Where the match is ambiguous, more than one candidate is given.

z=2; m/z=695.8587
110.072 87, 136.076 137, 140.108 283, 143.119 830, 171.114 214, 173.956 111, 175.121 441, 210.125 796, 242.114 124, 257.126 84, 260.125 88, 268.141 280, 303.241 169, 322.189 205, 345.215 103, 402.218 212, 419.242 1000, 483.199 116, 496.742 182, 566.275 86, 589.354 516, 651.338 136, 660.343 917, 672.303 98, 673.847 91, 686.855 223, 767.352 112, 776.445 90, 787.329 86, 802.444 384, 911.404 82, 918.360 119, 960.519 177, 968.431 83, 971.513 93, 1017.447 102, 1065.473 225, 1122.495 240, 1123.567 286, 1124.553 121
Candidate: (pyro)-QRYSAPATLSSRA
Estimated confidence: 0.90
Mods: cyclisation to pyroglutamate on the N-terminus; Formula: C59H95N19O20; Calculated monoisotopic mass: 1389.7001 Da; Precursor mass error: +2.0 ppm; Intensity explained: 18%; Bond coverage: 5 of 12; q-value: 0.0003; From protein: PDZ and LIM domain protein 2 (PDLIM2, Q96JY6); Taxon: Homo sapiens; Order not fixed by the main ion series: Q1-R2, S4-A5, P6-L9, S10-R12
Assigned peaks:
* 136.08 = immonium Y
* 268.14 = b_2
* 651.34 = b_12(2+)
* 686.86 = precursor-H2O(2+)
* 802.44 = y_8
* 960.52 = y_10
* 971.51 = b_9
* 1123.57 = y_11

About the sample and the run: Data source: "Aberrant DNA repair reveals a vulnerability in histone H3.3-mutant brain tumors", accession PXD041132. Organism of origin: Homo sapiens. Experimental condition: strain: U2OS; material: cells (histone gel bands from total extract). The protease used was trypsin. The instrument in this experiment was Q Exactive HF; ions were fragmented by HCD.